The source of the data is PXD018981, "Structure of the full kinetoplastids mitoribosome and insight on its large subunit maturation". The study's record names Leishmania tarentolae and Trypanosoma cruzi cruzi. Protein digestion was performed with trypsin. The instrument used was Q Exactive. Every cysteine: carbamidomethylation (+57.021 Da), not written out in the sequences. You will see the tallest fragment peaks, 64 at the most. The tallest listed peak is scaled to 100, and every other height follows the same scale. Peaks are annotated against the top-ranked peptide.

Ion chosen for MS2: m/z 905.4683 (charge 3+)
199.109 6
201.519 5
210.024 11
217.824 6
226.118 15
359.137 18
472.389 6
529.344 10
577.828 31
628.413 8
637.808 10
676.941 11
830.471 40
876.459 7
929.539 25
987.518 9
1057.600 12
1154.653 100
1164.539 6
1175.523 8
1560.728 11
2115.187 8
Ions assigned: y5 529.344, y6 628.413, y8 830.471, y9 929.539, y10 1057.600, y11 1154.653, y11++ 577.828, b3 359.137, b11++ 637.808, b14 1560.728, int PT 199.109, int QP 226.118
Possible identities:
1. CPTPYAKDLEVASQPQVSDVLAVAR 0.90
Formula: C118H192N32O39S
Calculated monoisotopic mass: 2713.3745 Da
Precursor error: +3.1 ppm
Matched intensity: 79%
Cleavages seen: 8 of 24
Species: Trypanosoma cruzi
Measured neutral mass: 2713.383 Da
Peptide ends: one end was not made by the enzyme